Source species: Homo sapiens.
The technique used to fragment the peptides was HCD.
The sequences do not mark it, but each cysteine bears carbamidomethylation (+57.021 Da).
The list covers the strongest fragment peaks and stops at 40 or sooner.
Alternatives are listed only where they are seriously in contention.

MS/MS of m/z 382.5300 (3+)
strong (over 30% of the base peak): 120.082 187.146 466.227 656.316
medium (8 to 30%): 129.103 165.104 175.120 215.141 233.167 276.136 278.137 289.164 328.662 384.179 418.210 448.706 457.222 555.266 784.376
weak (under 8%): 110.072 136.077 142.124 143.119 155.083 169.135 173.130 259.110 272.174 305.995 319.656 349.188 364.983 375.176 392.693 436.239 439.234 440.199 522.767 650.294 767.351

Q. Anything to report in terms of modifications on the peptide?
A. No, there is none to report.

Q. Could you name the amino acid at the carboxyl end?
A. Arginine, written R.

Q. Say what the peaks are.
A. y1 at 175.120; y2 at 289.164; y3 at 418.210; y4 at 555.266; y4++ at 278.137; y5 at 656.316; y5++ at 328.662; y6 at 784.376; y6++ at 392.693; y7++ at 466.227; y8++ at 522.767; b2 at 215.141; y5-H2O++ at 319.656; y6-NH3 at 767.351; y6-NH3++ at 384.179; y7-H2O++ at 457.222; a2 at 187.146; int(FQ) at 276.136; immonium H at 110.072; immonium F at 120.082

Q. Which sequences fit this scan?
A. TLFQTHENR (confidence 0.99)

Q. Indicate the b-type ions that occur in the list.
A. b2.

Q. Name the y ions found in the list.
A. y1, y2, y3, y4, y5, y6, y7 and y8.

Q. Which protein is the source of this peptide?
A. Dual specificity protein kinase CLK3 (CLK3, P49761), residues 372 to 380.